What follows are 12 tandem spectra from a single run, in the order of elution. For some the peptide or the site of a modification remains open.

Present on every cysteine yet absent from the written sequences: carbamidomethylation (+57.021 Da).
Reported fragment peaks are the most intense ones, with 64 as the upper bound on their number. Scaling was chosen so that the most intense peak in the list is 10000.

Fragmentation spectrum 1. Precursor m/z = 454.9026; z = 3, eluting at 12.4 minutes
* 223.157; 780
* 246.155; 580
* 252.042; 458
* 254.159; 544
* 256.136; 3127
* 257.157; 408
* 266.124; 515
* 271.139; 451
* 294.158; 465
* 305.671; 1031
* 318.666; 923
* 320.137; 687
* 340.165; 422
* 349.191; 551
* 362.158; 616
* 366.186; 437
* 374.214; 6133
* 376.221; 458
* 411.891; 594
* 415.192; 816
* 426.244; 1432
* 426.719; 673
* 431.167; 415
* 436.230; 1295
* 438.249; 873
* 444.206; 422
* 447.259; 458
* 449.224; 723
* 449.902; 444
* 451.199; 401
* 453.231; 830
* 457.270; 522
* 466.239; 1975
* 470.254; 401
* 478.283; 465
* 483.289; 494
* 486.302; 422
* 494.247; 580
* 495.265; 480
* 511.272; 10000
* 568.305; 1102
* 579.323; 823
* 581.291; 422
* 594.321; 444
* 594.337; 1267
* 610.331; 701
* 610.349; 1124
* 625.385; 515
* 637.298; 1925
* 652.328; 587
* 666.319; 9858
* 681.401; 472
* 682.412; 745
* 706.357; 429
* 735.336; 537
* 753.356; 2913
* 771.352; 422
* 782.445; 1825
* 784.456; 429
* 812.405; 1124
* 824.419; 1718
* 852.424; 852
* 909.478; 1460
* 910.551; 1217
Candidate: ERPAPDSVHQAR (prob. 99%)
Modified residues: none
Protein: Triphosphate tunnel metalloenzyme family protein (CCNA_03637, A0A0H3CDM4)
Species: Caulobacter vibrioides
Explained peaks:
y2: 246.155
y3: 374.214
y4: 511.272
y4++: 256.136
y5: 610.349
y5++: 305.671
y6++: 349.191
y7: 812.405
b6: 666.319
b7: 753.356
b8: 852.424
b8++: 426.719
y4-NH3: 494.247
b4-H2O: 436.230
b7-H2O: 735.336
p-NH3+++: 449.224
internal RP: 254.159
internal HQ: 266.124

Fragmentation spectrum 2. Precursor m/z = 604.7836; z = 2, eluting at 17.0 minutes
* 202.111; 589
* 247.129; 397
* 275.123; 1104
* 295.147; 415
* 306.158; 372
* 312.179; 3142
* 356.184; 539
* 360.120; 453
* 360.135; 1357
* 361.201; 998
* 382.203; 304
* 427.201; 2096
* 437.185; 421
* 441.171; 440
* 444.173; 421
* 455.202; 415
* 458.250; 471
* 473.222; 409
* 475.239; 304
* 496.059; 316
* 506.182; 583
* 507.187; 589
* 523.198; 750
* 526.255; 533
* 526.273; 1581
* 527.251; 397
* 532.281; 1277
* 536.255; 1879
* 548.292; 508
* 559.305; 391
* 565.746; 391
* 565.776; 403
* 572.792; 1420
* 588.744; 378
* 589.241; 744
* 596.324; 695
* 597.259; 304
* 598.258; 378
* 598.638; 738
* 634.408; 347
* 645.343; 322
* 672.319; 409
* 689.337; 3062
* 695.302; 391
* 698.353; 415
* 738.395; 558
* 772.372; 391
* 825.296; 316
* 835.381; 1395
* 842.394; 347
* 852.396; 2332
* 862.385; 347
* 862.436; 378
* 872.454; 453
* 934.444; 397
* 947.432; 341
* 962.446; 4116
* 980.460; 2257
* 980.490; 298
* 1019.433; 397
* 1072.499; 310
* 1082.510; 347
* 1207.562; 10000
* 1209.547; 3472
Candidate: HHVTPM(+15.99)EWR (prob. 90%)
Modified residues: oxidation on M6
Protein: Quinolinate synthase (nadA, B8H2F3)
Species: Caulobacter vibrioides
Explained peaks:
y2: 361.201
y6: 835.381
y7: 934.444
y8++: 536.255
b2: 275.123
b4: 475.239
y3-NH3: 473.222
y8-H2O++: 527.251
b3-H2O: 356.184
a2: 247.129

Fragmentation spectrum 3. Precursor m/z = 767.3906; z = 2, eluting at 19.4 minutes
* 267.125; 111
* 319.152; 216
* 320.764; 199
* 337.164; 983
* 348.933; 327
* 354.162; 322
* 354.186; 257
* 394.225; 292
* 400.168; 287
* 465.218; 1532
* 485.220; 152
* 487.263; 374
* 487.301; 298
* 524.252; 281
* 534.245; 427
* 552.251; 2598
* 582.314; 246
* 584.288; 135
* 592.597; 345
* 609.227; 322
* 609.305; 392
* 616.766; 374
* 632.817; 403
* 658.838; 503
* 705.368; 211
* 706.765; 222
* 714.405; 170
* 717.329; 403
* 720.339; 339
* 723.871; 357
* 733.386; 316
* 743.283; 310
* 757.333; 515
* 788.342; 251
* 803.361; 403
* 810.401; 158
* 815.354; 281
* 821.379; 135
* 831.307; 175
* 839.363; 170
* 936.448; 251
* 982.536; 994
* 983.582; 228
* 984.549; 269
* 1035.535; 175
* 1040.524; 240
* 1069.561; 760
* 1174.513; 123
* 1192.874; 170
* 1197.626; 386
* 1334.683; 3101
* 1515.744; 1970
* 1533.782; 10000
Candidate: AQHQSPATPEQLAR (prob. 99%)
Modified residues: none
Protein: SMc04008-like domain-containing protein (CCNA_01566, A0A0H3C8A5)
Species: Caulobacter vibrioides
Explained peaks:
y4: 487.301
y9: 982.536
y10: 1069.561
y11: 1197.626
y12: 1334.683
b3: 337.164
b4: 465.218
b5: 552.251
b7: 720.339
b8: 821.379
b10++: 524.252
y12-H2O++: 658.838
b3-H2O: 319.152
b5-H2O: 534.245
p: 1533.782

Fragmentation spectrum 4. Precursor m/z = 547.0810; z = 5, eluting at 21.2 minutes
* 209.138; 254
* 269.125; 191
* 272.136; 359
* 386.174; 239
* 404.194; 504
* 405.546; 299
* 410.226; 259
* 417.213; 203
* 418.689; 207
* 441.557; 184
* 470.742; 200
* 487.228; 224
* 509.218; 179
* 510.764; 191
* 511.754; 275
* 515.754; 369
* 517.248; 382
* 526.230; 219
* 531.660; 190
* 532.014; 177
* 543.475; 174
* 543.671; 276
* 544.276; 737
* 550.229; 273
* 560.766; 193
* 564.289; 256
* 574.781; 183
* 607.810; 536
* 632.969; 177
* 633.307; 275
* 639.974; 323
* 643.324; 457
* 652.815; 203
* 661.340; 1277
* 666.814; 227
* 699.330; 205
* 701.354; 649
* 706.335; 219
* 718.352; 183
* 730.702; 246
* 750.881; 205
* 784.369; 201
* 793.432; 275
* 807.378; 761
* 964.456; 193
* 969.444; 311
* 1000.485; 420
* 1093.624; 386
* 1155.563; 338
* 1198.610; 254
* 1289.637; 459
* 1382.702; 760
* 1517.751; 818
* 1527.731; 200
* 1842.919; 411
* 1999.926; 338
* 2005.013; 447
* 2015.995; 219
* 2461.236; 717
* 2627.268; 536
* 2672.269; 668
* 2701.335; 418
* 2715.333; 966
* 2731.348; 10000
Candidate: RDDRPSTTTYRPAPQGDRPFNQR (prob. 90%)
Modified residues: none
Protein: Translation initiation factor IF-2 (infB, Q9AC25)
Species: Caulobacter vibrioides
Explained peaks:
y3: 417.213
y4: 564.289
y5: 661.340
y10++: 607.810
y10+++: 405.546
y11++: 643.324
y12: 1382.702
y17: 2005.013
b2: 272.136
b9++: 515.754
b13: 1517.751
b4-NH3: 526.230
b11-NH3++: 666.814
p-H2O^5: 543.475
p-NH3^5: 543.671
p: 2731.348
internal PFNQ: 487.228

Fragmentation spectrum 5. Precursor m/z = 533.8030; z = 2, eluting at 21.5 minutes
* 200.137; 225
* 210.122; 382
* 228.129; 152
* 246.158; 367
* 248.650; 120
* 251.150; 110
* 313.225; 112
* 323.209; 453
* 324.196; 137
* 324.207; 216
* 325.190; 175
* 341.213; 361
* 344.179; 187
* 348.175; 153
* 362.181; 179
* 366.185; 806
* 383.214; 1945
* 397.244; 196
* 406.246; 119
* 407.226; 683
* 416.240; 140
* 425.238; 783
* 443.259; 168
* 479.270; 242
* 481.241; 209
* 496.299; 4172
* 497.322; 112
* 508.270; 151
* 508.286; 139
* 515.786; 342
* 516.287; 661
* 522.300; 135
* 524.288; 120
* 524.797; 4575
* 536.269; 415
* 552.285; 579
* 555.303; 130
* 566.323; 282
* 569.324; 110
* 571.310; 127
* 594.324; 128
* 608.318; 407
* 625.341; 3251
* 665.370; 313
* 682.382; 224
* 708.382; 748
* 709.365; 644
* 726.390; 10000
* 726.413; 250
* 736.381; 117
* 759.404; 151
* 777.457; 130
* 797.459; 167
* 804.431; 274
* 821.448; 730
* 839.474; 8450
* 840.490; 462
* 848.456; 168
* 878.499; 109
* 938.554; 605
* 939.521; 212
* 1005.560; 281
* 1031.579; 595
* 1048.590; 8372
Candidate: QVITELHAR (prob. 99%)
Modified residues: none
Protein: 3-isopropylmalate dehydrogenase (leuB, Q9ABN3)
Species: Caulobacter vibrioides
Explained peaks:
y2: 246.158
y3: 383.214
y4: 496.299
y4++: 248.650
y5: 625.341
y6: 726.390
y7: 839.474
y8: 938.554
b3: 341.213
b5: 571.310
b7: 821.448
y3-NH3: 366.185
y4-NH3: 479.270
y5-NH3: 608.318
y6-H2O: 708.382
y6-NH3: 709.365
b2-H2O: 210.122
b3-H2O: 323.209
b3-NH3: 324.196
b4-NH3: 425.238
b7-NH3: 804.431
a2: 200.137
a3: 313.225
p-H2O++: 524.797
internal LH: 251.150
internal ITE: 344.179
internal TELH: 481.241

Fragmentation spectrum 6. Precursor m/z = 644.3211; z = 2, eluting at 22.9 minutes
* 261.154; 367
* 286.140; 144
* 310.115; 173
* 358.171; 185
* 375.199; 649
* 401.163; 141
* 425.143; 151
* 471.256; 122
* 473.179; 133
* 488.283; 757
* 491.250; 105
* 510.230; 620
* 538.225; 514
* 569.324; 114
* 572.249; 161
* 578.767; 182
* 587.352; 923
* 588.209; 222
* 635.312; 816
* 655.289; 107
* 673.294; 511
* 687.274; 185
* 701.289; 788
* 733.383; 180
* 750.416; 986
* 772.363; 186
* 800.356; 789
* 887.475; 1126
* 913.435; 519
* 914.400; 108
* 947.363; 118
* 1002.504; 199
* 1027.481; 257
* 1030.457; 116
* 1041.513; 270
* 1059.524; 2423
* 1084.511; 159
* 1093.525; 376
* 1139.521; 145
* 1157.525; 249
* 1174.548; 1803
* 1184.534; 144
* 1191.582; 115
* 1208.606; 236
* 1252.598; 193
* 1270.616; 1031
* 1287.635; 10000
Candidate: LDGDHYVLNGGK (prob. 99%)
Modified residues: none
Protein: Acyl-CoA dehydrogenase, short-chain specific (CCNA_01412, A0A0H3C6G8)
Species: Caulobacter vibrioides
Explained peaks:
y3: 261.154
y4: 375.199
y5: 488.283
y6: 587.352
y7: 750.416
y8: 887.475
y9: 1002.504
y10: 1059.524
y11: 1174.548
b3: 286.140
b4: 401.163
b5: 538.225
b6: 701.289
b7: 800.356
b8: 913.435
b9: 1027.481
b10: 1084.511
y4-NH3: 358.171
y5-NH3: 471.256
y7-NH3: 733.383
y10-H2O: 1041.513
y11-NH3: 1157.525
y11-H2O++: 578.767
a5: 510.230
a6: 673.294
a7: 772.363
p-H2O++: 635.312
p: 1287.635
internal GDH: 310.115
internal DGDH: 425.143
internal GDHY: 473.179

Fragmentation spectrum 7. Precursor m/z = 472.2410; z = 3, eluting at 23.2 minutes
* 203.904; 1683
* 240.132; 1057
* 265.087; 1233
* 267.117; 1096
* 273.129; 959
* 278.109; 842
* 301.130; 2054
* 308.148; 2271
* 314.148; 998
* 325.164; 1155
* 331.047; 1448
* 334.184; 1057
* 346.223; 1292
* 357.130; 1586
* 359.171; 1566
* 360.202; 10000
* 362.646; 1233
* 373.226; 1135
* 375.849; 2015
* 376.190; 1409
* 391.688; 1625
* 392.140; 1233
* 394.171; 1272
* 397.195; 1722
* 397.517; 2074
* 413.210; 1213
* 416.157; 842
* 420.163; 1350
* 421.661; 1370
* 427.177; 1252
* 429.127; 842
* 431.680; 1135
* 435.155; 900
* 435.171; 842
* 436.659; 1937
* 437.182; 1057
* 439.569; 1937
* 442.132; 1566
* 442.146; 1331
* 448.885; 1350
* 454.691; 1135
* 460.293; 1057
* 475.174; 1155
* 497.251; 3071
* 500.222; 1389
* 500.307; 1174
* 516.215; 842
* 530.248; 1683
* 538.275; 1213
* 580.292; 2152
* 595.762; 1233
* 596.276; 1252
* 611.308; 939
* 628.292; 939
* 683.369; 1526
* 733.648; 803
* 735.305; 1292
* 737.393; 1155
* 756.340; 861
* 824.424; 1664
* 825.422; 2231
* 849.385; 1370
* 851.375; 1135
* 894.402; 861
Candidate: LLHYM(+15.99)IMHQGR (prob. 80%) / LLHYMIM(+15.99)HQGR (prob. 5%) / anything else (prob. 15%)
The site of the modification is ambiguous.
Protein: Two-component response regulator (CCNA_02854, A0A0H3CBM5)
Species: Caulobacter vibrioides
Explained peaks for the leading candidate:
y3: 360.202
y4: 497.251
y5: 628.292
y7-CH4SO: 824.424
b3-H2O: 346.223

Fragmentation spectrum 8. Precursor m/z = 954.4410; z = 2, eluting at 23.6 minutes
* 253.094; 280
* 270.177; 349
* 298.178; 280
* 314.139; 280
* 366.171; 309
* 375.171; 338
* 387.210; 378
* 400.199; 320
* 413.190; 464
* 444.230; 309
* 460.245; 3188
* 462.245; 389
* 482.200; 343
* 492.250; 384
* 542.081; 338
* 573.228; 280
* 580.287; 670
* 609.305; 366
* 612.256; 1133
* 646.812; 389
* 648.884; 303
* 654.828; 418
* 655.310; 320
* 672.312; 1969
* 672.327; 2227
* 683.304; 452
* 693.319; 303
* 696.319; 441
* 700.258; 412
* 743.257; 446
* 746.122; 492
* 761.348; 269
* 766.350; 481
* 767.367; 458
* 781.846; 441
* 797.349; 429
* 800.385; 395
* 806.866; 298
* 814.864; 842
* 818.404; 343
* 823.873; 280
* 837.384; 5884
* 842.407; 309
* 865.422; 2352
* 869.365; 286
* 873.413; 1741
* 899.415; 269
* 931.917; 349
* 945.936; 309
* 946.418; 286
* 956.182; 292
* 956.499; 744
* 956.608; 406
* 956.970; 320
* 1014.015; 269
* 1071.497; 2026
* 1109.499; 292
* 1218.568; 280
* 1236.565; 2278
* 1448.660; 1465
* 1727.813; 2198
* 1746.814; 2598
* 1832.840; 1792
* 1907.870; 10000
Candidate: SNGALHDAAPSSQPDPTVSG (prob. 90%)
Modified residues: none
Protein: Ribonuclease P protein component (rnpA, B8H1E9)
Species: Caulobacter vibrioides
Explained peaks:
y5: 460.245
y7: 672.327
y8: 800.385
y11: 1071.497
b6: 580.287
b8: 766.350
b9: 837.384
b13: 1236.565
b15: 1448.660
b17++: 823.873
b18++: 873.413
b19: 1832.840
b13-H2O: 1218.568
b17-H2O++: 814.864
b18-H2O: 1727.813
p-NH3++: 945.936
p: 1907.870
internal HD: 253.094
internal PTV: 298.178

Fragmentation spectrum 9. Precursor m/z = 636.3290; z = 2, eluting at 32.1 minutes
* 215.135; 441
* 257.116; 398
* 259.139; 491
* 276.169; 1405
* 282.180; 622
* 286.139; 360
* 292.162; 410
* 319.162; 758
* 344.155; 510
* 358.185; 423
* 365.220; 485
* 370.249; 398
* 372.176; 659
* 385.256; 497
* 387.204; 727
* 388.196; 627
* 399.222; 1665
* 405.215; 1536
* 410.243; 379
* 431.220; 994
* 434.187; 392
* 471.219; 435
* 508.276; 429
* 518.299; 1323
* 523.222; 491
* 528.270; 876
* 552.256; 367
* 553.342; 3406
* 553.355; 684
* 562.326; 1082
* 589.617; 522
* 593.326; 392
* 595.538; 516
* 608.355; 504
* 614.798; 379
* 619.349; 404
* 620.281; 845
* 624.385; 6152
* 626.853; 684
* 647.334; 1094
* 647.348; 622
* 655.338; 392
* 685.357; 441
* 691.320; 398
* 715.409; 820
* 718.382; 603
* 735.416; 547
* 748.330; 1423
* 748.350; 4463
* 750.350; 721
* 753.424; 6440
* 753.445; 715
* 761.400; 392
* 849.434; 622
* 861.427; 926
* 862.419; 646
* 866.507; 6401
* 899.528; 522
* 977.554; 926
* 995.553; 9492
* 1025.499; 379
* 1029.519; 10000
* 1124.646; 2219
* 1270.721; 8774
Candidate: EIPAIGAVSDGDK (prob. 98%)
Modified residues: none
Protein: Dihydrolipoyl dehydrogenase (CCNA_01805, A0A0H3C955)
Species: Caulobacter vibrioides
Explained peaks:
y3: 319.162
y4: 434.187
y6: 620.281
y7: 691.320
y8: 748.350
y9: 861.427
y9++: 431.220
y11: 1029.519
a2: 215.135
internal IPA: 282.180
Probably mixed in: FKELEAPALPR (2+), giving b2 276.169, y3 385.256, b3 405.215, b4 518.299, y5 553.342, y6 624.385, b5 647.334, y7 753.424, y8 866.507, y9 995.553

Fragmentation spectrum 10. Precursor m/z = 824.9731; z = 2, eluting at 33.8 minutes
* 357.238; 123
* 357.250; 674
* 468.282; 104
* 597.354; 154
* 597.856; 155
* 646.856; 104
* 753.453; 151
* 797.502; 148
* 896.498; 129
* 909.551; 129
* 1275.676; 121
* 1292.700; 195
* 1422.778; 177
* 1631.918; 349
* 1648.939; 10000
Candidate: LLNDNGLRPAVEPLK (prob. 90%)
Modified residues: none
Protein: Outer membrane protein assembly factor BamD (bamD, Q9A6U9)
Species: Caulobacter vibrioides
Explained peaks:
y3: 357.250
y7: 753.453
y8: 909.551
y11++: 597.354
y13: 1422.778
b8: 896.498
b12: 1292.700
b12++: 646.856
y4-H2O: 468.282
b12-NH3: 1275.676
p: 1648.939
y11++ 13C: 597.856

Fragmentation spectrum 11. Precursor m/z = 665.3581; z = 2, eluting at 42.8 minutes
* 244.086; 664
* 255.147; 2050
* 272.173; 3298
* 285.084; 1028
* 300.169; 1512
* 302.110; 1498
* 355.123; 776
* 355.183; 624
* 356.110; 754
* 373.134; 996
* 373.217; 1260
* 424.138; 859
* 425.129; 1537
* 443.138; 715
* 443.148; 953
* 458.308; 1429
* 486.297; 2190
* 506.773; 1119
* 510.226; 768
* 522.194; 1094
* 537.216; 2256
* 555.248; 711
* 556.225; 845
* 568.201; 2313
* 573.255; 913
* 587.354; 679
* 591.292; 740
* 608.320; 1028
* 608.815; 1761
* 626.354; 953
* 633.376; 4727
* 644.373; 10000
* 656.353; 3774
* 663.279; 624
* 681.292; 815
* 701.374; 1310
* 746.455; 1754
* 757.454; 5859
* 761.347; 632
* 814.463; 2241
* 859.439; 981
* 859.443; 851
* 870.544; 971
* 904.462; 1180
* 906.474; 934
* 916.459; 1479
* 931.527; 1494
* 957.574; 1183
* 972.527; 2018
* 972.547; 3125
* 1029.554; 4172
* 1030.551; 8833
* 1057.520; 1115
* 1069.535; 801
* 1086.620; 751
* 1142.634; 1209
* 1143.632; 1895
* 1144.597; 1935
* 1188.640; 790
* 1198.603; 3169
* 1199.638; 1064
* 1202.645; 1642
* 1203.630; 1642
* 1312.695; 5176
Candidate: QDESLLGELGLR (prob. 99%)
Modified residues: none
Protein: DUF484 domain-containing protein (CCNA_00350, A0A0H3C6L2)
Species: Caulobacter vibrioides
Explained peaks:
y4: 458.308
y5: 587.354
y6: 644.373
y7: 757.454
y8: 870.544
y9: 957.574
y10: 1086.620
b3: 373.134
b5: 573.255
y6-H2O: 626.354
b3-H2O: 355.123
b3-NH3: 356.110
b4-NH3: 443.138
b5-H2O: 555.248
b5-NH3: 556.225
p-H2O++: 656.353
Probably mixed in: WDGPELFLTPR (2+), giving y2 272.173, y3 373.217, y5 633.376, y6 746.455, y8 972.547, y10 1144.597

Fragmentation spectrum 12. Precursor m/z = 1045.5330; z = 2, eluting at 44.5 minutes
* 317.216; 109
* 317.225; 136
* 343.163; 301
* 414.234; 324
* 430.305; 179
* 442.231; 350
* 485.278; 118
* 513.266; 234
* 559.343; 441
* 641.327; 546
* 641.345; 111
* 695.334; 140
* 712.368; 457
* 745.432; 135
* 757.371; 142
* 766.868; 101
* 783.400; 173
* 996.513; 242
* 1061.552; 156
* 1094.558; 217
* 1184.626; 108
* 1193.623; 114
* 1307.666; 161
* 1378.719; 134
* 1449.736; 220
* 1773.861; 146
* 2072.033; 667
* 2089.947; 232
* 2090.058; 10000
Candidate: LGGDVAQAANVDYAWELIGK (prob. 99%)
Modified residues: none
Protein: TonB-dependent receptor (CCNA_01859, A0A0H3C8C8)
Species: Caulobacter vibrioides
Explained peaks:
y3: 317.216
y4: 430.305
y5: 559.343
y6: 745.432
y9: 1094.558
y10: 1193.623
y11: 1307.666
y12: 1378.719
y13: 1449.736
b4: 343.163
b5: 442.231
b6: 513.266
b7: 641.327
b8: 712.368
b9: 783.400
b11: 996.513
b17: 1773.861
b8-NH3: 695.334
a5: 414.234
p: 2090.058

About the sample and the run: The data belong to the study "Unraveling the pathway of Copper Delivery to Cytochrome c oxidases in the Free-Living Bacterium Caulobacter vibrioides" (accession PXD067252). Sample from Caulobacter vibrioides NA1000. The sample: strain: NA1000; material: whole cells. For digestion, trypsin was used. Acquisition instrument: timsTOF Pro.